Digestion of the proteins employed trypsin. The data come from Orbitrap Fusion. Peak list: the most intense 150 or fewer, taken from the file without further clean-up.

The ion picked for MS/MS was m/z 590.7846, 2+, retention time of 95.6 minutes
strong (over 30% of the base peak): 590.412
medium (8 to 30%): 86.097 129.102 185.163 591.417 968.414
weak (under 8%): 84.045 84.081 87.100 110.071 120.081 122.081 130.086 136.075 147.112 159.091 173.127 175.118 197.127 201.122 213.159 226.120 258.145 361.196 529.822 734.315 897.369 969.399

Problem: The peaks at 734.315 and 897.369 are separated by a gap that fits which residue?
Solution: Gap of 163.054 observed, consistent with residue mass 163.063 for tyrosine (Y).

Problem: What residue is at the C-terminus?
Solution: Arginine [R].

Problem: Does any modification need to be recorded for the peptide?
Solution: No.

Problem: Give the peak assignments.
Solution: y1 = 175.12, y2 = 361.20, y5 = 734.32, y6 = 897.37, y7 = 968.41, b2 = 213.16, a2 = 185.16, imm. E-H2O = 84.05, imm. L/I = 86.10, imm. Y = 136.08, imm. W = 159.09, imm. L/I M+1 = 87.10

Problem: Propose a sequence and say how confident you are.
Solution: VIAYDEEWR (very strong, 99%)

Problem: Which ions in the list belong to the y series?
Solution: y1, y2, y5, y6 and y7.

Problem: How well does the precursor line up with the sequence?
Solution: m/z calculated: 590.7853. Resulting error: -1.2 ppm.

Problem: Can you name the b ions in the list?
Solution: b2.